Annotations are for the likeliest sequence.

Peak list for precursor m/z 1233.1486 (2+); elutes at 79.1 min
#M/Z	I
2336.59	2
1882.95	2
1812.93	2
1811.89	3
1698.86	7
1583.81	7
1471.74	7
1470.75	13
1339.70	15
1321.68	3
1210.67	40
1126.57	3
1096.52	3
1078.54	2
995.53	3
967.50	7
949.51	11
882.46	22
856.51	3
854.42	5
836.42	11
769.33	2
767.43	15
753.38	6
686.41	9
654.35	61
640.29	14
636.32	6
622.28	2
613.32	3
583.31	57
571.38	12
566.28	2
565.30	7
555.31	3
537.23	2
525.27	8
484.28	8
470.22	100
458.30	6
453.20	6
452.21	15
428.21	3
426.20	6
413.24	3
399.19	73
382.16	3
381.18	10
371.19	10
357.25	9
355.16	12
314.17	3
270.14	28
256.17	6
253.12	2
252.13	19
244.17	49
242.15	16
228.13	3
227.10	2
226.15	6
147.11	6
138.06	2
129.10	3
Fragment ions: 147.11 y1+; 244.17 y2+; 357.25 y3+; 458.30 y4+; 571.38 y5+; 686.41 y6+; 856.51 y8+; 1210.67 y11+; 1339.70 y12+; 1470.75 y13+; 1698.86 y15+; 270.14 b2+; 399.19 b3+; 470.22 b4+; 583.31 b5+; 654.35 b6+; 767.43 b7+; 882.46 b8+; 995.53 b9+; 129.10 y1-H2O+; 226.15 y2-H2O+; 252.13 b2-H2O+; 253.12 b2-NH3+; 381.18 b3-H2O+; 382.16 b3-NH3+; 452.21 b4-H2O+; 453.20 b4-NH3+; 565.30 b5-H2O+; 566.28 b5-NH3+; 242.15 a2+; 371.19 a3+; 555.31 a5+; 227.10 internal EP; 256.17 internal ALA; 314.17 internal LEA; 355.16 internal PEQ; 413.24 internal LALD; 426.20 internal PEQA; 428.21 internal EQAV; 525.27 internal PEQAV; 640.29 internal PEQAVD
Candidate: (ac)-NLEALALDLMEPEQAVDLTLPK (good, 85%)
Elemental formula: C109H181N25O37S | Calculated mass: 2464.2771 Da | Cleavages seen: 17 of 21 | From protein: X-ray repair cross-complementing protein 6 (XRCC6, P12956) | Protein positions: 489-510 | Order not fixed by the main ion series: N1-L2, P12-Q14, A15-V16

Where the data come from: The analysed material came from Homo sapiens. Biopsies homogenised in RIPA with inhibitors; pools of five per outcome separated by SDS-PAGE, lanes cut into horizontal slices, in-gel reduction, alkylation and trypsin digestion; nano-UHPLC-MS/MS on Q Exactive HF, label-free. The sample: run type: fraction series; material: kidney cortex biopsy, pooled; fraction: gel slice 10. The enzyme used for digestion was trypsin. MS used: Q Exactive HF.